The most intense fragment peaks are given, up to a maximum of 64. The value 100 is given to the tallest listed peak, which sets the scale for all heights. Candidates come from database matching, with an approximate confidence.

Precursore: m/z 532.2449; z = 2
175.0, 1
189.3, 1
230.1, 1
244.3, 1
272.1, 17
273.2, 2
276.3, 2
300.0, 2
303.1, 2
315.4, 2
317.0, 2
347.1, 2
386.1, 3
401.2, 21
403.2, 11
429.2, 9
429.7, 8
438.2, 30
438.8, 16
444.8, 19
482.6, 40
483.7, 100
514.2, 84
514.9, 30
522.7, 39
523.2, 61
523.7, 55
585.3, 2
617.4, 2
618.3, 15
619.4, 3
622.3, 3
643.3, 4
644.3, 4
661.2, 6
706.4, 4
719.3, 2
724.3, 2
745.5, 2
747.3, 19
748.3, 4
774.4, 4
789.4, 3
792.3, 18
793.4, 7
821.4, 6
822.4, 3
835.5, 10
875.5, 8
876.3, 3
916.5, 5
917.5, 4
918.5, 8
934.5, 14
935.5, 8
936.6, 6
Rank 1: STQESQMPR
Match confidence: 0.99
Lower-ranked matches: none close
Modifications: none
Molecular formula: C41H70N14O17S
Monoisotopic mass: 1062.4764 Da
Error: -1.1 ppm
Matched intensity: 30%
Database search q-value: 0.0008
From protein: Protein SOF1 (SOF1, P33750)
Species: Saccharomyces cerevisiae
Measured neutral mass: 1062.475 Da
Order not shown by the fragments: S1-T2, S5-Q6, P8-R9
Peak assignments:
y2	272.1
y3	403.2
y5	618.3
y6	747.3
y7	875.5
y7^2	438.2
b6	661.2
b7	792.3
y3-NH3	386.1
b4-NH3	429.2
b6-H2O	643.3
b7-H2O	774.4
parent-H2O^2	523.2
y5 13C	619.4
y6 13C	748.3
b7 13C	793.4
y7 13C	876.3

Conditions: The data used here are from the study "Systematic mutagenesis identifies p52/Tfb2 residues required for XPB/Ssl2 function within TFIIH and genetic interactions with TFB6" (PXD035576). This one is from Saccharomyces cerevisiae. Conditions of this sample: material: Rad3-protein A immunoprecipitate (TFIIH) from whole-cell extract; medium: CSM minus leucine; extract: IgG pull-down, TEV elution, trypsin digest. Proteolysis was carried out with trypsin. Acquisition was done on Orbitrap Eclipse. Fragment tolerance: 0.5 m/z.